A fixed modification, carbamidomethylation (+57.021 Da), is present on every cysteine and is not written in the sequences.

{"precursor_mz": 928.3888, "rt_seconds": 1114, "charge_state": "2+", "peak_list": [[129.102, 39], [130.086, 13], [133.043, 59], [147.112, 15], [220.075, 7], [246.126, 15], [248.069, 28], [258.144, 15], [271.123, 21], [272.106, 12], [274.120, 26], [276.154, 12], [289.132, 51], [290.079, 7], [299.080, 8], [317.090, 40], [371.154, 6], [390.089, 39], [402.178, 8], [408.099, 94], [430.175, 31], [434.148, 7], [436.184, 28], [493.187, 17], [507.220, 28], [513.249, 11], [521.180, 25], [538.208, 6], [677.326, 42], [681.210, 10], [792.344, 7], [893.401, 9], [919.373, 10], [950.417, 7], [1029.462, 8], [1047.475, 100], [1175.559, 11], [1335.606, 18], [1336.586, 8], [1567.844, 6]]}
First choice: CSCICKPGTDGLACEK
Estimated confidence: 0.99
Molecular formula: C72H122N22O27S4
Mass error: -5.5 ppm
Intensity explained: 82%
Neutral mass: 1854.763 Da
Residues whose order the peaks leave open: C1-S2, T9-D10, G11-L12
Assignments: y1 at 147.112; y2 at 276.154; y3 at 436.184; y4 at 507.220; y6 at 677.326; y8 at 893.401; y9 at 950.417; y10 at 1047.475; y11 at 1175.559; y12 at 1335.606; b2 at 248.069; b3 at 408.099; b4 at 521.180; b5 at 681.210; y1-H2O at 129.102; y1-NH3 at 130.086; y2-H2O at 258.144; y10-H2O at 1029.462; b3-H2O at 390.089; a1 at 133.043; a2 at 220.075; a4 at 493.187; int. CI-CO at 246.126; int. CI at 274.120; int. CK at 289.132; int. CE at 290.079; int. PGTD at 371.154; int. GLAC at 402.178; int. CIC at 434.148

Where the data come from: Taxonomy: Salmo salar. Recorded for this sample: material: blood serum. Protein cleavage by trypsin. The spectra come from Q Exactive, and fragmentation was by HCD.